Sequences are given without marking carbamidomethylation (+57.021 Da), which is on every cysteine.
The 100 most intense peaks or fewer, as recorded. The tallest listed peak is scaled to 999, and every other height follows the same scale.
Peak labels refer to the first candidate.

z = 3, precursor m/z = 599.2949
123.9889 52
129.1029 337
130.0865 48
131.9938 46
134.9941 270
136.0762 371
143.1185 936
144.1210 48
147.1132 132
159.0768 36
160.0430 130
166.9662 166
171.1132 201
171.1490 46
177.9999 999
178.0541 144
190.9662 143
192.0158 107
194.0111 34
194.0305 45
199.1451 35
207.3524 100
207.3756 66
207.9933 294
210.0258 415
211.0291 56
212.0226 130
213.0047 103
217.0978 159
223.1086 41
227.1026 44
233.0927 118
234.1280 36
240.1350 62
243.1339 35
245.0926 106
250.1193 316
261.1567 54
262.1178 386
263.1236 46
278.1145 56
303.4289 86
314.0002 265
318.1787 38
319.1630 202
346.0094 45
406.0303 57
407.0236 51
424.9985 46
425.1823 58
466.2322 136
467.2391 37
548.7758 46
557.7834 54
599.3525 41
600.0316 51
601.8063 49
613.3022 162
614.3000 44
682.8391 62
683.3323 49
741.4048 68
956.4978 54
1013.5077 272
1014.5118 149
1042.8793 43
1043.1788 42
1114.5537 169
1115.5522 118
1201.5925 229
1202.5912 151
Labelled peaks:
- 147.11: y1 +K
- 319.16: y3 +GD
- 466.23: y4 +F
- 613.30: y5 +F
- 741.40: y6 +K
- 956.50: y8 +SQ
- 1013.51: y9 +G
- 1114.55: y10 +T
- 557.78: y10^2+
- 1201.59: y11 +S
- 682.84: y12^2+ +Y
- 171.11: b2 +GL
- 318.18: b3 +F
- 129.10: y1-H2O
- 130.09: y1-NH3
- 548.78: y10-H2O^2+
- 143.12: a2
- 425.18: int FNY
- 136.08: immonium Y
- 144.12: a2 iso1
- 467.24: y4 iso1
- 614.30: y5 iso1
- 1014.51: y9 iso1
- 1115.55: y10 iso1
- 1202.59: y11 iso1
Likeliest peptide: GLFNYSTGSQKFFGDK
Match confidence: 99%
Modified residues: none | Theoretical neutral mass: 1794.8577 Da | Mass error: +2.9 ppm | Peptide ends: one end was not made by the enzyme

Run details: Protein cleavage by trypsin. The peptide ions were fragmented by HCD; the mass spectrometer was Q Exactive HF.